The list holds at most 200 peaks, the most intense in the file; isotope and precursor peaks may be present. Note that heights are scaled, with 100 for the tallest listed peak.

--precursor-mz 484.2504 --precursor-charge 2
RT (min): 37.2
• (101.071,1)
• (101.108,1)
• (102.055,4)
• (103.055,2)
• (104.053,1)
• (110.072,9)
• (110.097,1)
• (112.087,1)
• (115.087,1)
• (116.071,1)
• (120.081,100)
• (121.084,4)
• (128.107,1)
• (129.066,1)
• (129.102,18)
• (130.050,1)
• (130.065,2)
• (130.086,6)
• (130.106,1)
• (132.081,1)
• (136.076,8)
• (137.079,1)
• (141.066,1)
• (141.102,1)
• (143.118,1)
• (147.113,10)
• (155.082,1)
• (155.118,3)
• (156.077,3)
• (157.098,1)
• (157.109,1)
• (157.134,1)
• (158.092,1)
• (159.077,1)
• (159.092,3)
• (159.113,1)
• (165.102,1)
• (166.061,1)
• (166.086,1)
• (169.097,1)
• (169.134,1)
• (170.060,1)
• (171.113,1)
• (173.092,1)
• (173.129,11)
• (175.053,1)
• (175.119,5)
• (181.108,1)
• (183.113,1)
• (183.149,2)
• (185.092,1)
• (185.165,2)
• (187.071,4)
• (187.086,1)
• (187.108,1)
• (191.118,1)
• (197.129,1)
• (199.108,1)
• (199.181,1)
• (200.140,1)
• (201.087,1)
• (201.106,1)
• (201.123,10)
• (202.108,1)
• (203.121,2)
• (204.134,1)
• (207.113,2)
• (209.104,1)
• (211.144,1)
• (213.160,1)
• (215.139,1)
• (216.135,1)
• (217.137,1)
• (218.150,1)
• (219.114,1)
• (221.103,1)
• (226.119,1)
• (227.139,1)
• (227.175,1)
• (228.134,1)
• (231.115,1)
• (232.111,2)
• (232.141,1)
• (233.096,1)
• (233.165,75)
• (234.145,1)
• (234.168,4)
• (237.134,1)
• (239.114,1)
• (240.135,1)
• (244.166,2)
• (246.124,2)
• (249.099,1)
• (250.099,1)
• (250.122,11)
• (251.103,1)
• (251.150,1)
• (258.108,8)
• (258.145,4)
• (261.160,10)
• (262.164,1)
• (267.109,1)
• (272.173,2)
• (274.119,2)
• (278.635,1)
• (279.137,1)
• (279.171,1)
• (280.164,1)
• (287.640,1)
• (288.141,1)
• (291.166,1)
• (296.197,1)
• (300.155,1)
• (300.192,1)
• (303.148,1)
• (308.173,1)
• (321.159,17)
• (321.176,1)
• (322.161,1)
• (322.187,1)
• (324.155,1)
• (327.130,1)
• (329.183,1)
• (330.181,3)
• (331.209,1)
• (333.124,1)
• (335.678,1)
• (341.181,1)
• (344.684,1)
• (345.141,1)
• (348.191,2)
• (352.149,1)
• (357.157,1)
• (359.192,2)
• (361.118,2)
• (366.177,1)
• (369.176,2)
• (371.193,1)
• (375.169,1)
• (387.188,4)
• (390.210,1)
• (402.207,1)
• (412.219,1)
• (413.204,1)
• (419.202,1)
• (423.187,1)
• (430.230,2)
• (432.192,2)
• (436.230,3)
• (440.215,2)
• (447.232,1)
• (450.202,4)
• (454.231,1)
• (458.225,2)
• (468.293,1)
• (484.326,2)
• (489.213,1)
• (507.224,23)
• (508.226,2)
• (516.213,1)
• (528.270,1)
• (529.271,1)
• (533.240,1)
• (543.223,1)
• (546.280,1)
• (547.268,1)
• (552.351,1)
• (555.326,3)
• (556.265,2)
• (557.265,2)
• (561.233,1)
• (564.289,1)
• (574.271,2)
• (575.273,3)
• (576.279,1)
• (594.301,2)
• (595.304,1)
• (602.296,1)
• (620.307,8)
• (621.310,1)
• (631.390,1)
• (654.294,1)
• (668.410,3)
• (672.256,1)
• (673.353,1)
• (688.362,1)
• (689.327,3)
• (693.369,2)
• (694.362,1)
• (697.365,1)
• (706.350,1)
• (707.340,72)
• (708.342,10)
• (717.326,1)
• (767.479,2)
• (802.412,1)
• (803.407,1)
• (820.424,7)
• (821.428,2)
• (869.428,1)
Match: FISLGEACK 0.99
PTMs: none; Elemental formula: C43H70N10O13S; Theoretical neutral mass: 966.4845 Da; Share of listed intensity explained: 72%; Bonds covered: 8 of 8; Protein match: Complement C3 (C3, P01024); Position in protein: 713-721; Residues whose order the peaks leave open: none
Peak assignments: y1 (147.11), y2 (250.12), y3 (321.16), y4 (450.20), y5 (507.22), y6 (620.31), y7 (707.34), y8 (820.42), b2 (261.16), b3 (348.19), y1-H2O (129.10), y1-NH3 (130.09), y2-H2O (232.11), y2-NH3 (233.10), y3-H2O (303.15), y4-H2O (432.19), y5-H2O (489.21), y6-H2O (602.30), y7-H2O (689.33), y8-H2O (802.41), y8-NH3++ (402.21), b3-H2O (330.18), a2 (233.17), internal-LG-CO (143.12), internal-GE-CO (159.08), internal-LG (171.11), internal-EA-CO (173.09), internal-IS-CO (173.13), internal-AC (175.05), internal-IS-H2O (183.11), internal-GE (187.07), internal-EA (201.09), internal-IS (201.12), internal-SLG-H2O (240.14), internal-GEA (258.11), internal-SLG (258.15), internal-LGE (300.16), internal-GEAC (361.12), internal-LGEA (371.19), internal-SLGE (387.19), Imm-K (101.11), Imm-E (102.06), Imm-F (120.08), Imm-F isotope (121.08), a2 isotope (234.17), b2 isotope (262.16), y3 isotope (322.16), y5 isotope (508.23), y6 isotope (621.31), y7 isotope (708.34), y8 isotope (821.43)

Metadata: The study covers Homo sapiens and Mycobacterium tuberculosis H37Rv. Conditions of this sample: material: exhaled breath condensate; extract: total protein, trypsin digest. The protein sample was treated with trypsin for digestion. The spectra were recorded on Q Exactive HF-X.